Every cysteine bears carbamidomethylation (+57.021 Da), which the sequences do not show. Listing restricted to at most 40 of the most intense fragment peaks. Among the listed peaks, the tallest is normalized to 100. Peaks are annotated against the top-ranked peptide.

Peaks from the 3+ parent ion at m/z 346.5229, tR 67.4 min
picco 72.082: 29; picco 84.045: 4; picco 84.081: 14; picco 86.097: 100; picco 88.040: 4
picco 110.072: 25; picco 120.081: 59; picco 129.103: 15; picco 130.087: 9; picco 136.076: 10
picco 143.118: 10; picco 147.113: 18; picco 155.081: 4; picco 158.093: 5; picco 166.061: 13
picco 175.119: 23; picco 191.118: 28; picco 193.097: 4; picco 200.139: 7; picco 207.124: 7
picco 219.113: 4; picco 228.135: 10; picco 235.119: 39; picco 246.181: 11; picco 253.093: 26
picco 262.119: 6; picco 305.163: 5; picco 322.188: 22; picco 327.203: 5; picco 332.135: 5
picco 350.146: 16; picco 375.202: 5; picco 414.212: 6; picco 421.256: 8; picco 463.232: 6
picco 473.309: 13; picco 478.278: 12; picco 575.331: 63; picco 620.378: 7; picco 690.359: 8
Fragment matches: 86.097 [imm L/I], 575.331 [y5], 120.081 [imm F], 235.119 [PH internal], 72.082 [imm V], 253.093 [HD internal], 110.072 [imm H], 175.119 [y1], 322.188 [y2], 350.146 [PHD internal], 478.278 [y4], 421.256 [y3], 690.359 [y6], 207.124 [PH-CO internal], 463.232 [b4], 414.212 [y7²⁺], 305.163 [y2-NH3], 158.093 [y1-NH3], 155.081 [PG internal], 88.040 [imm D]
Likeliest peptide: LPHDPGVFR
Chance of being right: 99%
Elemental formula: C48H72N14O12 | Mass error: +1.4 ppm | Intensity explained: 70% | Cleavages seen: 7 of 8 | Source protein: ETS domain-containing transcription factor ERF (ERF, P50548) | Residues: 225-233 | Protein's organism: Homo sapiens | Residues the ladder does not order: L1-P2

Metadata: Organism(s): Homo sapiens. Sample conditions: material: cell line; strain: HEYA8. Cleaved with trypsin. Tandem mass spectra were obtained by HCD.